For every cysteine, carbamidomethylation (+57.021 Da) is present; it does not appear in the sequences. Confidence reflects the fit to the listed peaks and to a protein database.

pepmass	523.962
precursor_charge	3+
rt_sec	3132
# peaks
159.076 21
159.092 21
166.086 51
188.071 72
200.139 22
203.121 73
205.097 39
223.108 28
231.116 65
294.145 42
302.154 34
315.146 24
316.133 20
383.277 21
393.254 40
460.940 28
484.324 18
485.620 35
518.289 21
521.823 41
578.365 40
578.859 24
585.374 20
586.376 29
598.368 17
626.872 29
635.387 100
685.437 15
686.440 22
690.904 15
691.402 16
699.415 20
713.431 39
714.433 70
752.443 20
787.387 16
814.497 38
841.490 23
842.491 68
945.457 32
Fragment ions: y6 2+ (393.254); y8 2+ (521.823); y9 2+ (578.365); y10 2+ (635.387); y11 2+ (699.415); y12 3+ (485.620); y10-NH3 2+ (626.872); y11-NH3 2+ (690.904); prec-NH3 3+ (518.289); y11-NH3 2+ 13C (691.402)
Rank 1: DGQNLKELRERVL
Certainty: 90%
PTMs: none; Theoretical neutral mass: 1568.8635 Da; Backbone bonds with an ion: 6 of 12; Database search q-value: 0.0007; Neutral mass: 1568.864 Da

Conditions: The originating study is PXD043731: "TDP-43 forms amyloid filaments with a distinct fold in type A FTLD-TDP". Sample source (organism): Homo sapiens. Digest: chymotrypsin. Spectra were recorded on Orbitrap Eclipse using HCD fragmentation.